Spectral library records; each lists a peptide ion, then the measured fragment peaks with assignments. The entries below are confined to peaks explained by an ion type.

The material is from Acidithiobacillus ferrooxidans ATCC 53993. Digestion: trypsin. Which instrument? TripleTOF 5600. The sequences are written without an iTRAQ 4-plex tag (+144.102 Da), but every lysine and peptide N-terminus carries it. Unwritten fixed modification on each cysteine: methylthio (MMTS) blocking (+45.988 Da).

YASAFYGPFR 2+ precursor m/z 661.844
[120.0829, 3515](imm F) [136.0759, 7477](imm Y) [175.1168, 3683](y1) [308.1786, 3739](b1) [402.2165, 5687](y3-NH3) [519.2703, 3346](b4-H2O)
[537.2757, 4926](b4) [639.3218, 3972](y5) [666.3268, 3180](b5-H2O) [786.3986, 3176](y6) [857.4343, 4504](y7) [944.4691, 4901](y8)
[1015.5021, 10000](y9)
Confidence: 99%